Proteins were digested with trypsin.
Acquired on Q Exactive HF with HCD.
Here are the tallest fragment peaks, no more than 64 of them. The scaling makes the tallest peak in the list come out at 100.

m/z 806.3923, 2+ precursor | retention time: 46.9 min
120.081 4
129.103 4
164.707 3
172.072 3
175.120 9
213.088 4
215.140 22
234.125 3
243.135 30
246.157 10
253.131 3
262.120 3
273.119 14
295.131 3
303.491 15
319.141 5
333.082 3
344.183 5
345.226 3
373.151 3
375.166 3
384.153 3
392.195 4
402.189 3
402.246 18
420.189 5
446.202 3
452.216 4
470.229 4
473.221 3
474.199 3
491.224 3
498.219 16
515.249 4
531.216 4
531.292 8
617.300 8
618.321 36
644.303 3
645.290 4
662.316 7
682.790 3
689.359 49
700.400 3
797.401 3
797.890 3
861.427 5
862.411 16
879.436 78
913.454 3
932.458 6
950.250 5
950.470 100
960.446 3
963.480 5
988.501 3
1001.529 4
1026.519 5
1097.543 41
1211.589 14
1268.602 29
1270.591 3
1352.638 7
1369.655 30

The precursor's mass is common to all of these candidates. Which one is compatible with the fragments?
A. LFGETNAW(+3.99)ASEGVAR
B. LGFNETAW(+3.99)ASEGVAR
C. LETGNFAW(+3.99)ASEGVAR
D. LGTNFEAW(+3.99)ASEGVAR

Answer: C
Looking at matched b and y ions, we get 10 for A, 10 for B, 17 for C and 10 for D.

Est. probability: 90%
Ions assigned:
120.081 → immonium F
172.072 → internal GN
175.120 → y1
215.140 → a2
234.125 → internal NF-CO
243.135 → b2
246.157 → y2
262.120 → internal NF
273.119 → internal TGN
319.141 → internal GNF
344.183 → b3
345.226 → y3
402.246 → y4
420.189 → internal TGNF
498.219 → b5-NH3
515.249 → b5
531.292 → y5
618.321 → y6
644.303 → b6-H2O
645.290 → b6-NH3
662.316 → b6
689.359 → y7
797.890 → p-NH3++
861.427 → y8-H2O
862.411 → y8-NH3
879.436 → y8
932.458 → y9-H2O
950.470 → y9
1097.543 → y10
1211.589 → y11
1268.602 → y12
1352.638 → y13-NH3
1369.655 → y13